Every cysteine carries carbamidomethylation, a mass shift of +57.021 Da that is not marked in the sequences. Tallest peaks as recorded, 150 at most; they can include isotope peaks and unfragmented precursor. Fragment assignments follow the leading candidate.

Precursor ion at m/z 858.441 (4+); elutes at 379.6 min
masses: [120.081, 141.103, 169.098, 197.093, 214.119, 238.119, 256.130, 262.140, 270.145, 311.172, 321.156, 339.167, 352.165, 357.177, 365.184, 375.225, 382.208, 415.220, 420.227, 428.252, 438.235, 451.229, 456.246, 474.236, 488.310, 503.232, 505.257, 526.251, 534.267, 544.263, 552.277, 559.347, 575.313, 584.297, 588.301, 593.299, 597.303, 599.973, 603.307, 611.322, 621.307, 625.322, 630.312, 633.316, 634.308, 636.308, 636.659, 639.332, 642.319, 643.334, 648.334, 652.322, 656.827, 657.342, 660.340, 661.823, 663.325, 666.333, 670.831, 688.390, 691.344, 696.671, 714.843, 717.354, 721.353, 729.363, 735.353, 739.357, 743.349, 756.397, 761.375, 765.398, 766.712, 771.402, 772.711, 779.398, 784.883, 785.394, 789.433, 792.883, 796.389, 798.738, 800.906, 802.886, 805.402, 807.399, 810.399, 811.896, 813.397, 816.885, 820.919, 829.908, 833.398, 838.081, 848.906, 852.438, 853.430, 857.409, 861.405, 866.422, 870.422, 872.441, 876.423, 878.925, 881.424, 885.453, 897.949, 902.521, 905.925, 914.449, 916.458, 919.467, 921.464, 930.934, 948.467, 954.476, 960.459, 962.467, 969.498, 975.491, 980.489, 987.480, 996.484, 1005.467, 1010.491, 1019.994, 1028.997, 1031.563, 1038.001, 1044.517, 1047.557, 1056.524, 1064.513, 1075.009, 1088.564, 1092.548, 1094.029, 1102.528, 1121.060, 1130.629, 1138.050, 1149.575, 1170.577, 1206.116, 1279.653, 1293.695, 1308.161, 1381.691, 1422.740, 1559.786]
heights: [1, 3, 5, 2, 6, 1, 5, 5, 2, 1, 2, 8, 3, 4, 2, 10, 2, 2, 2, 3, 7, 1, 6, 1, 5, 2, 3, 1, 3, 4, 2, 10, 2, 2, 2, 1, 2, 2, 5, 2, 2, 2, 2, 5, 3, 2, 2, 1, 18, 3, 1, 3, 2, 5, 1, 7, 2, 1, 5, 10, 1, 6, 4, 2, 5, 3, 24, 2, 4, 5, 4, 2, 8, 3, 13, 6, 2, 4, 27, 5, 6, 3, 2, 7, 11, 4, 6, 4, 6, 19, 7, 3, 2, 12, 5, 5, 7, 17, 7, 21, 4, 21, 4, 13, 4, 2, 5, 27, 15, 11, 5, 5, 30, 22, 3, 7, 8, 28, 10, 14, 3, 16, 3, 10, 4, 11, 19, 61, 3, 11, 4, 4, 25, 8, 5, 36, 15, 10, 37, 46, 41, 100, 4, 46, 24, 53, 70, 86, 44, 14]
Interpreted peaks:
262.140 → y2
375.225 → y3
488.310 → y4
559.347 → y5
688.390 → y6
789.433 → y7
902.521 → y8
1031.563 → y9
1130.629 → y10
1293.695 → y11
1422.740 → y12
1559.786 → y13
975.491 → y17^2
1092.548 → y19^2
1121.060 → y20^2
1149.575 → y21^2
766.712 → y21^3
1206.116 → y22^2
1279.653 → y23^2
853.430 → y23^3
1308.161 → y24^2
872.441 → y24^3
1381.691 → y25^2
921.464 → y25^3
954.476 → y26^3
214.119 → b2
311.172 → b3
382.208 → b4
771.402 → y13-H2O^2
197.093 → b2-NH3
365.184 → b4-NH3
451.229 → b5-H2O
552.277 → b6-H2O
652.322 → b7-NH3
761.375 → b16-NH3^2
996.484 → b20-NH3^2
141.103 → int. PA-CO
169.098 → int. PA
238.119 → int. PAS-H2O
256.130 → int. PAS
352.165 → int. FGF
357.177 → int. PAST
415.220 → int. LTEA
456.246 → int. PASTV
120.081 → imm(F)
Interpretation: VNPASTVFGFLGGPHGVFSHEYVELTEAIIDK - 0.99
Modifications: none; Formula: C159H236N38O47; Calculated mass: 3429.7245 Da; Share of listed intensity explained: 56%; Bond coverage: 24 of 31; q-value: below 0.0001; From protein: Pyrophosphate--fructose 6-phosphate 1-phosphotransferase (BN1205_067980, B9Q857)

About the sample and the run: Organisms in this study: Homo sapiens and Toxoplasma gondii RH. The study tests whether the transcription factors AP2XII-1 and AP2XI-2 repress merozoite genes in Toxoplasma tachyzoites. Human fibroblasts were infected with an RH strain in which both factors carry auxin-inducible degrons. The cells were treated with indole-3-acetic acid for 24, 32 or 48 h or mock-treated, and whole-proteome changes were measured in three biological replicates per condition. Conditions of this sample: strain: RH AP2XII-1 mAID / AP2XI-2 mAID; material: infected human foreskin fibroblast cells; genotype: AP2XII-1 and AP2XI-2 conditional double knockdown (auxin-inducible degron); treatment: indole-3-acetic acid (AP2 depletion); time: 48 h; medium: DMEM with 10% fetal bovine serum. Enzyme used for proteolysis: trypsin. Acquisition instrument: Q Exactive HF.